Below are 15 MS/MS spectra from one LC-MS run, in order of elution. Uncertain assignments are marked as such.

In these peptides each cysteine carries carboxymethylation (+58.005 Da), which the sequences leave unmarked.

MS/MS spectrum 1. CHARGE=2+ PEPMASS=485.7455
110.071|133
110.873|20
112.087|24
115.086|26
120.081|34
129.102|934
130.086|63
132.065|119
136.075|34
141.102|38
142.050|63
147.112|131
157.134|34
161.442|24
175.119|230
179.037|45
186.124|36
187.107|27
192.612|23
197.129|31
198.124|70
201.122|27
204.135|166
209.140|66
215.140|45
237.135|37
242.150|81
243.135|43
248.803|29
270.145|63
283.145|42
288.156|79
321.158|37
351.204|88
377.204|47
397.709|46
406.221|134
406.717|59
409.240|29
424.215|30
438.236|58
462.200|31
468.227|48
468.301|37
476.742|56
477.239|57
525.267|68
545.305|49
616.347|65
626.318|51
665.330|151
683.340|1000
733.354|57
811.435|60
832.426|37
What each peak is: nothing assigned
Interpretation: no confident match

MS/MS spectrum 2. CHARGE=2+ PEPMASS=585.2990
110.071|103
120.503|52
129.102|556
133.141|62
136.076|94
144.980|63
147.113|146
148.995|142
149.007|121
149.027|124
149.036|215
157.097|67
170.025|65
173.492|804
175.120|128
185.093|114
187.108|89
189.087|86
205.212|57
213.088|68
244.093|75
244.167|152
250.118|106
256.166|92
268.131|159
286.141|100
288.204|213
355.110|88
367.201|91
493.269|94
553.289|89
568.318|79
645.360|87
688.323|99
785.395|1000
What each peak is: y1 +R at 175.120, y7 at 785.395, b2 +SP at 185.093, b3 +T at 286.141, b3-H2O at 268.131, b4-H2O at 367.201, a2 at 157.097
Interpretation: SPTVPSQNPSR 0.60

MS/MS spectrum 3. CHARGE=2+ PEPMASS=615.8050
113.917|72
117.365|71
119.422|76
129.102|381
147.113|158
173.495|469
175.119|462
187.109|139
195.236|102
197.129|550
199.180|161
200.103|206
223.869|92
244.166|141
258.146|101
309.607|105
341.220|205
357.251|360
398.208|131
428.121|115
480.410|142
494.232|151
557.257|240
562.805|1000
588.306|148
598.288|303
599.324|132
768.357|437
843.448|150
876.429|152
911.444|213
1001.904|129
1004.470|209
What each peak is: nothing assigned
Interpretation: unidentified

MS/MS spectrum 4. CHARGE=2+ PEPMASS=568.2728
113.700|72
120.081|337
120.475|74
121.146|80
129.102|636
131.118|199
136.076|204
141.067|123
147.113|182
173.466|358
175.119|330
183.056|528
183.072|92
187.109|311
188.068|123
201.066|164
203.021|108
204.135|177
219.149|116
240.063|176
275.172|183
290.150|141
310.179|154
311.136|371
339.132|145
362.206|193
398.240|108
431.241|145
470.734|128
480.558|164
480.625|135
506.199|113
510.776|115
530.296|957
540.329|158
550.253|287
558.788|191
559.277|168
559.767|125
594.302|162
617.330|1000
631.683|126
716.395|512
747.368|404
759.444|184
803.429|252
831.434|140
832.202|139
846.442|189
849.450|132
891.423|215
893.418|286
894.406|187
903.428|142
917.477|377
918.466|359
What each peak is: nothing assigned
Interpretation: unknown

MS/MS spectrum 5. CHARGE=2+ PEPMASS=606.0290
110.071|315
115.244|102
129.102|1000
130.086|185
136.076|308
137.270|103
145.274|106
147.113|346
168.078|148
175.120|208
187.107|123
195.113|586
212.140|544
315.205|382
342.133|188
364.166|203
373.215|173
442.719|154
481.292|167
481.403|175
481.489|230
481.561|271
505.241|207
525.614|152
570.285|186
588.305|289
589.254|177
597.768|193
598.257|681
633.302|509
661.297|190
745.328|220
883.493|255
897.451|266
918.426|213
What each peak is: nothing assigned
Interpretation: unknown

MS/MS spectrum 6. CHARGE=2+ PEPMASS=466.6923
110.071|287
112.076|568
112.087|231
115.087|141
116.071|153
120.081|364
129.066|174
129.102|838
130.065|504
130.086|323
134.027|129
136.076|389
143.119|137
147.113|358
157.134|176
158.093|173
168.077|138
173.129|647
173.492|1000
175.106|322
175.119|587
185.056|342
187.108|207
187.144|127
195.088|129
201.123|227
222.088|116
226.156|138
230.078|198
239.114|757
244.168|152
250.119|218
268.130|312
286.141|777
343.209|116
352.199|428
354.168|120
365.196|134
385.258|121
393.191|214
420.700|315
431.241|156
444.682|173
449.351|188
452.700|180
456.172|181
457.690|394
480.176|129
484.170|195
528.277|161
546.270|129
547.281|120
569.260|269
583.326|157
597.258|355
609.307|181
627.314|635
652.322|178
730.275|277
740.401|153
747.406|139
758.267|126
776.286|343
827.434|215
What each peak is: nothing assigned
Interpretation: no peptide assigned

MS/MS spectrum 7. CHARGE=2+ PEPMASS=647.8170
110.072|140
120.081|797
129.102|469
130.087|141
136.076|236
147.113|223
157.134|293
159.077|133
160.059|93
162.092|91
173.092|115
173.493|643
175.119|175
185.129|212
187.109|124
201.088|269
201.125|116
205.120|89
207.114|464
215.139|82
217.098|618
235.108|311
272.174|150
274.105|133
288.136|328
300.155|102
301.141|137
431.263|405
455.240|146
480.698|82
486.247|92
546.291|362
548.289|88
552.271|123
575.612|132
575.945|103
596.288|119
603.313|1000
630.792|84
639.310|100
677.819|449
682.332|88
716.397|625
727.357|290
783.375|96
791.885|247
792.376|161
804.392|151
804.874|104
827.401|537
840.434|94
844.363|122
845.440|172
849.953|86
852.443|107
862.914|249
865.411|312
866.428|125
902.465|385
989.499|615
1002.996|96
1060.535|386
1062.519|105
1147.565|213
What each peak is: nothing assigned
Interpretation: no peptide assigned

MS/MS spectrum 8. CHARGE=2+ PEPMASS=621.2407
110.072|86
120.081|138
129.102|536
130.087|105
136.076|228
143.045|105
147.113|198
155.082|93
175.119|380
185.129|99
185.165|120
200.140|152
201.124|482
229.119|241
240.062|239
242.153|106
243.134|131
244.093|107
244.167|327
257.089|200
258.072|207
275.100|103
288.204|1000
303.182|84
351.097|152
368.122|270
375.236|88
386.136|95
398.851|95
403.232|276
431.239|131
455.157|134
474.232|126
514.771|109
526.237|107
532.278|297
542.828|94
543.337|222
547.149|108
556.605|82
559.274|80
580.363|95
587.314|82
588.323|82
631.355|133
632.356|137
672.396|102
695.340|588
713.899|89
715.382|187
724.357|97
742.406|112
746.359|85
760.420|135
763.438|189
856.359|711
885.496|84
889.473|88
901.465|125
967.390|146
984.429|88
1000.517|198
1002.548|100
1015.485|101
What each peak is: nothing assigned
Interpretation: no reliable match

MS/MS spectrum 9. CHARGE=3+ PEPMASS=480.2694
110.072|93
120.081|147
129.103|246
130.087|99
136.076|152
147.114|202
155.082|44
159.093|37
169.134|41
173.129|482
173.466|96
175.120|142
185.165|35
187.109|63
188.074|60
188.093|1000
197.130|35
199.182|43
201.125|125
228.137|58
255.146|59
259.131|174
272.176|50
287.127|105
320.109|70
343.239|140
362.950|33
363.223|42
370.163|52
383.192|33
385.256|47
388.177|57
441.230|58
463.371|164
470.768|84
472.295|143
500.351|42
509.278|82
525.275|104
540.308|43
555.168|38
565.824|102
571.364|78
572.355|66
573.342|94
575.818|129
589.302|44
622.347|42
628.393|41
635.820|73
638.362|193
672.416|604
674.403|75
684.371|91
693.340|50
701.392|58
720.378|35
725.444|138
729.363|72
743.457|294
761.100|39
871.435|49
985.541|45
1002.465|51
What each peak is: nothing assigned
Interpretation: not identified

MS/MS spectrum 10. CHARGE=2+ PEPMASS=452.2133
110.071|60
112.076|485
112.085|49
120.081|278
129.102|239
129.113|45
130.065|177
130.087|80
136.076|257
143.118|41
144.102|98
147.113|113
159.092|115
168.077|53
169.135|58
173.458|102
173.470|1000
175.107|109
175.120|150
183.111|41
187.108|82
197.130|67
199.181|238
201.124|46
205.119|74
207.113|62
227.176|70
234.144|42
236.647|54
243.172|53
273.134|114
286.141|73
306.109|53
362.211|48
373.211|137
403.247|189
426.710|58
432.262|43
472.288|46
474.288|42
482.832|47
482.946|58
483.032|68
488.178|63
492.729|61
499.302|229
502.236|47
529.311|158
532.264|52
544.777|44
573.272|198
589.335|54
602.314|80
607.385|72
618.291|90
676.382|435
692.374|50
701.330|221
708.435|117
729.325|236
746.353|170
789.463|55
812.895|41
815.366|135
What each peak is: nothing assigned
Interpretation: unassigned

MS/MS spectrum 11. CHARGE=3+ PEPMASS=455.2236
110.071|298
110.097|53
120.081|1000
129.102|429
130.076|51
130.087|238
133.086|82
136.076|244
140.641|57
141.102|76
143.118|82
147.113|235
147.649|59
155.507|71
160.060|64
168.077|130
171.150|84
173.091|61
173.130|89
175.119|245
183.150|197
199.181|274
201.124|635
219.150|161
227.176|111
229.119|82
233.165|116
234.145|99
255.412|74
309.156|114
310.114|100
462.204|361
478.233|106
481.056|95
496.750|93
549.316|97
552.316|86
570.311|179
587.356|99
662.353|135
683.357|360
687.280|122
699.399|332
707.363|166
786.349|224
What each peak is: y1 +K at 147.113, y2 +S at 234.145, y6 at 786.349, y7 2+ +H at 462.204, b2 +DL at 229.119, y1-H2O at 129.102, y1-NH3 at 130.087, a2 at 201.124, imm H at 110.071, imm Y at 136.076
Interpretation: DLLVHVEYCSK 0.85

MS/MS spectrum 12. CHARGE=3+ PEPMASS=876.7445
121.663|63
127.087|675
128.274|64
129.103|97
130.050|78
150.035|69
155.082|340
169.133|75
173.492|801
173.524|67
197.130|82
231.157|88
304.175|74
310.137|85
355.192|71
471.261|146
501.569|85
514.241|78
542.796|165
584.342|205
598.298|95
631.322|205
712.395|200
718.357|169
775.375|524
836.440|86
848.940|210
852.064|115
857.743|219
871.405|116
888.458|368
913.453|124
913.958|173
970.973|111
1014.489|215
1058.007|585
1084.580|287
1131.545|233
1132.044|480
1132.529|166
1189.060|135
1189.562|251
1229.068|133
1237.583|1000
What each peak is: nothing assigned
Interpretation: not identified

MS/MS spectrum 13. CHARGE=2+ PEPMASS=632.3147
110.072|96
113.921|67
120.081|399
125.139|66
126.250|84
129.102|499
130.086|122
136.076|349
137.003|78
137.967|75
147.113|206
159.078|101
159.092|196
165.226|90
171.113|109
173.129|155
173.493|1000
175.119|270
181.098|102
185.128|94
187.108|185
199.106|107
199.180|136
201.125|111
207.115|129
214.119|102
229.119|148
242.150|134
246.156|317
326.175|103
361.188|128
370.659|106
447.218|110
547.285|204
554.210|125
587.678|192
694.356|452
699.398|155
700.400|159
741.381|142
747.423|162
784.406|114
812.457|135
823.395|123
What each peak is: nothing assigned
Interpretation: unidentified

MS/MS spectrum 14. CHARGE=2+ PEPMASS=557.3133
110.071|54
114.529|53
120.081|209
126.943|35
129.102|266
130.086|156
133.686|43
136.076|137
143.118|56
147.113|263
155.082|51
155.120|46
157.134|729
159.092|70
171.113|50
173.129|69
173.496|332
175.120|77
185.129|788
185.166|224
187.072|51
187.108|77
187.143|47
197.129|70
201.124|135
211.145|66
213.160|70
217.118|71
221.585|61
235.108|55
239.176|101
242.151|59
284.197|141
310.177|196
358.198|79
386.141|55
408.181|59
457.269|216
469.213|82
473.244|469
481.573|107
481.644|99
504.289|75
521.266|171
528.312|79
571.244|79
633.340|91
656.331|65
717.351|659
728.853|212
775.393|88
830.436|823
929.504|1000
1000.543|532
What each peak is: nothing assigned
Interpretation: unassigned

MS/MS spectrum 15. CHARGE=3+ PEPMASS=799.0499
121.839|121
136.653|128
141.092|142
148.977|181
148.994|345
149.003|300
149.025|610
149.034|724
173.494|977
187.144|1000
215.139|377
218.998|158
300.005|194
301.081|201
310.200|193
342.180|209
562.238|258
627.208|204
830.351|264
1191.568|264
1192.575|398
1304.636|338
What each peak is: nothing assigned
Interpretation: no confident match

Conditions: The analysed material came from Homo sapiens. Conditions of this sample: material: immortalized podocytes, streptavidin pulldown; treatment: BioID bait Cdc42; genotype: wild type. Digestion protease: trypsin. Analysis was carried out on Orbitrap Fusion.